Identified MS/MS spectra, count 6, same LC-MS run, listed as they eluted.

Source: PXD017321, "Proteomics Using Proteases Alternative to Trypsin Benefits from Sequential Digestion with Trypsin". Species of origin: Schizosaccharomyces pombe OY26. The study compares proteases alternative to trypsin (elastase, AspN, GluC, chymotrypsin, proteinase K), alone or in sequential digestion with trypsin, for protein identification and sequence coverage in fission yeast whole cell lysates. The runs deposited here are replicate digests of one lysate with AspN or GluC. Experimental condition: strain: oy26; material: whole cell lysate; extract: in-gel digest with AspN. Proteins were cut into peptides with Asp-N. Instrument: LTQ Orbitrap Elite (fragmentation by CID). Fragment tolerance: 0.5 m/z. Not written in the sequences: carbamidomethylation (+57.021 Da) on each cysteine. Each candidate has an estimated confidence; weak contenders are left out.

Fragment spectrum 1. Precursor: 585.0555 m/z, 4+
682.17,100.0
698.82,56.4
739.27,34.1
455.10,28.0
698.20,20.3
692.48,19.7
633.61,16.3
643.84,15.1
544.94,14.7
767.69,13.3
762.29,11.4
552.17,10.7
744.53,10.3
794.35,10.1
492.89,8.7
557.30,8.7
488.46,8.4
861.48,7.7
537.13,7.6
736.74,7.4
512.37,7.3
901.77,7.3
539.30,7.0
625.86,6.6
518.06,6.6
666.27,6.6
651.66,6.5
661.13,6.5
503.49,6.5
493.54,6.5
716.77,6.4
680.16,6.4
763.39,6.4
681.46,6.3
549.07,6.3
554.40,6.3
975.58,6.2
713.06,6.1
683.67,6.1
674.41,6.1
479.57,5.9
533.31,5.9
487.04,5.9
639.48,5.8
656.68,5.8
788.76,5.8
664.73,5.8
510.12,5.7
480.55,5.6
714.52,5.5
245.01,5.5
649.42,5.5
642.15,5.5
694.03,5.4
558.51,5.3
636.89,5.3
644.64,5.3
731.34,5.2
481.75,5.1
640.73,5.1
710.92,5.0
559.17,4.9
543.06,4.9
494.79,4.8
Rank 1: DEYKIIVNPINSESAM[Oxidation]KKIE (99%)
Mods: oxidation on M16
Theoretical neutral mass: 2336.1934 Da
Error: -0.2 ppm
Share of listed intensity explained: 46%
Stretches of unproven order: D1-E2, Y3-I5, I10-S12, E13-E20
Matched peaks:
m/z 633.61: y11^2+
m/z 682.17: y12^2+
m/z 455.10: y12^3+
m/z 739.27: y13^2+
m/z 492.89: y13^3+
m/z 698.82: y18^3+
m/z 245.01: b2
m/z 649.42: b5
m/z 762.29: b6
m/z 861.48: b7
m/z 975.58: b8
m/z 488.46: b8^2+
m/z 694.03: b12^2+
m/z 744.53: b6-H2O
m/z 763.39: b6 isotope

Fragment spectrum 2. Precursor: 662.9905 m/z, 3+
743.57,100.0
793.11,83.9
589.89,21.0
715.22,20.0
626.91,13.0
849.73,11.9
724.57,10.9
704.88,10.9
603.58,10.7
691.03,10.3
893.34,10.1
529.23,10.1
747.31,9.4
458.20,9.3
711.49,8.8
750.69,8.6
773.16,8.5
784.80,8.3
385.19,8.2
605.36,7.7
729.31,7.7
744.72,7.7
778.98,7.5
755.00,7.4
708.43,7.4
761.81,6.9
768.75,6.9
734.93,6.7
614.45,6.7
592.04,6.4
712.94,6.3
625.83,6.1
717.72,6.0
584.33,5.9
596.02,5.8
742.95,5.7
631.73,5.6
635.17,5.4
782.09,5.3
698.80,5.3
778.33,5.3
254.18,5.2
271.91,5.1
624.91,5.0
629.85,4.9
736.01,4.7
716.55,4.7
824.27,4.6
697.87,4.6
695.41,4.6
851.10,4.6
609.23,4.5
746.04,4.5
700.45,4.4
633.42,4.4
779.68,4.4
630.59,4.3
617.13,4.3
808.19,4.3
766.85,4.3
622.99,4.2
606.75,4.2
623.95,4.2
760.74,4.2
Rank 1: DSSIVGVM[Oxidation]IESHINEGRQ (90%)
Mods: oxidation on M8
Theoretical neutral mass: 1985.9477 Da
Error: +1.0 ppm
Share of listed intensity explained: 39%
Stretches of unproven order: D1-S2, V7-Q18
Matched peaks:
m/z 715.22: y12^2+
m/z 743.57: y13^2+
m/z 793.11: y14^2+
m/z 529.23: y14^3+
m/z 849.73: y15^2+
m/z 893.34: y16^2+
m/z 385.19: b4-H2O

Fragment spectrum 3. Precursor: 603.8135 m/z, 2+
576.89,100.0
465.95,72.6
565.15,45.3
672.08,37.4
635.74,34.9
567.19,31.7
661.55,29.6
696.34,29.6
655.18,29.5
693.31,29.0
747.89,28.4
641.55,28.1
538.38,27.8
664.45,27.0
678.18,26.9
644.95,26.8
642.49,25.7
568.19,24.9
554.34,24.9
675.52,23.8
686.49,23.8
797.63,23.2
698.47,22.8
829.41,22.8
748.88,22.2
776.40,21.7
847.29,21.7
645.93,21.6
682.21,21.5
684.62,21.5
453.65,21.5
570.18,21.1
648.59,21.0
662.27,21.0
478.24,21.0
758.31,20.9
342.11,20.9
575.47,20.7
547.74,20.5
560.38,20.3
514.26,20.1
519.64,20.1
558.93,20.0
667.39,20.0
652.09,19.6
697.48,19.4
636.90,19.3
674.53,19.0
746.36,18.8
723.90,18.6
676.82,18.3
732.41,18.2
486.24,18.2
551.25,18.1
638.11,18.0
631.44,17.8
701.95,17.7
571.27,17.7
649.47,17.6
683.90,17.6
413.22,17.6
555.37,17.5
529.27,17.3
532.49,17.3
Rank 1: DLLATQSIASST (90%)
Mods: none
Theoretical neutral mass: 1205.6139 Da
Error: -1.2 ppm
Share of listed intensity explained: 11%
Stretches of unproven order: D1-L3, I8-T12
Matched peaks:
m/z 478.24: y5
m/z 565.15: y6
m/z 693.31: y7
m/z 342.11: b3
m/z 413.22: b4
m/z 514.26: b5
m/z 486.24: a5

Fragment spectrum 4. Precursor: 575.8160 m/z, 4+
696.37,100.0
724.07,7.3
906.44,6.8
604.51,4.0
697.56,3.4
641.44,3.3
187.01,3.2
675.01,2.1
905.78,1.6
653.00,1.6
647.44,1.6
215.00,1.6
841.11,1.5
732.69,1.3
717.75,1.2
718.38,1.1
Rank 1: DVFQPLAKKYQDTLRFAFL (90%)
Mods: none
Theoretical neutral mass: 2299.2365 Da
Error: -0.7 ppm
Share of listed intensity explained: 82%
Stretches of unproven order: D1-V2, F3-Q4, P5-A17, F18-L19
Matched peaks:
m/z 906.44: y15^2+
m/z 604.51: y15^3+
m/z 696.37: y17^3+
m/z 675.01: b17^3+
m/z 187.01: a2

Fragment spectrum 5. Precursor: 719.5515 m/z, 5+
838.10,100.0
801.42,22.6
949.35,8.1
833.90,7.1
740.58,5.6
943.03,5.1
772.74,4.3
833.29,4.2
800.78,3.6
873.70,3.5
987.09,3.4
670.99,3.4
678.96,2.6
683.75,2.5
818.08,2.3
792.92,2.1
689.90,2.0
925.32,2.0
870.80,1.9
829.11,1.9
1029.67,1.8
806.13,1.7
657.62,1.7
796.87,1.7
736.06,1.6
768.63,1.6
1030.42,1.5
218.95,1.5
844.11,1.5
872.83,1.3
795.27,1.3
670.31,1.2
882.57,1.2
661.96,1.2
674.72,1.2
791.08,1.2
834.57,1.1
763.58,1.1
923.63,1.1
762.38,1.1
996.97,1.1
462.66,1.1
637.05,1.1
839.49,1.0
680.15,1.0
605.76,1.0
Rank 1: DMFNEIAEDKENFKTFYDAFSKNLKLGIHE (90%)
Mods: none
Theoretical neutral mass: 3592.7184 Da
Error: +0.7 ppm
Share of listed intensity explained: 57%
Stretches of unproven order: D1-K10, E11-F16, Y17-D18, A19-E30
Matched peaks:
m/z 678.96: y12^2+
m/z 818.08: y14^2+
m/z 801.42: y20^3+
m/z 838.10: y21-H2O^3+

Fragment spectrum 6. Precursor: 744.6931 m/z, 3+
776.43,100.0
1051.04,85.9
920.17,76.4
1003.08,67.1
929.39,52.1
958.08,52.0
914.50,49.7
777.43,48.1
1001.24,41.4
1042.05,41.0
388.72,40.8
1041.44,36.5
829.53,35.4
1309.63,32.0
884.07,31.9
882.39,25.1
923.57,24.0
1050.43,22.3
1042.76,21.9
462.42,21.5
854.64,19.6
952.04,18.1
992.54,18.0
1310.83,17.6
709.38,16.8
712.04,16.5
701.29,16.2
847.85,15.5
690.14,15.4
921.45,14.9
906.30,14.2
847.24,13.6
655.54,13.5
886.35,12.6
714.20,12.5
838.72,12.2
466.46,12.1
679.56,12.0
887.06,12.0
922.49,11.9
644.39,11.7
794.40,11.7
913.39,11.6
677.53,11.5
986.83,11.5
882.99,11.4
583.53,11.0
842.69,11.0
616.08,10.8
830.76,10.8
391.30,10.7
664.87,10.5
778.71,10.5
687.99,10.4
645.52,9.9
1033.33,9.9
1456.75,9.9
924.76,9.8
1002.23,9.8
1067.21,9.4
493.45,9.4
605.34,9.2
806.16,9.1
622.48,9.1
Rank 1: DLFYTTYYLEFPGRFSVN (99%)
Mods: none
Theoretical neutral mass: 2231.0575 Da
Error: -0.0 ppm
Share of listed intensity explained: 33%
Stretches of unproven order: D1-F3, T5-Y7, L9-E10, F15-S16, V17-N18
Matched peaks:
m/z 466.46: y4
m/z 622.48: y5
m/z 679.56: y6
m/z 776.43: y7
m/z 388.72: y7^2+
m/z 923.57: y8
m/z 462.42: y8^2+
m/z 583.53: y10^2+
m/z 664.87: y11^2+
m/z 847.85: y14^2+
m/z 929.39: y15^2+
m/z 1309.63: b10
m/z 655.54: b10^2+
m/z 1456.75: b11
m/z 806.16: b13^2+
m/z 884.07: b14^2+
m/z 1001.24: b16^2+
m/z 605.34: y5-NH3
m/z 886.35: b7-H2O
m/z 924.76: y8 isotope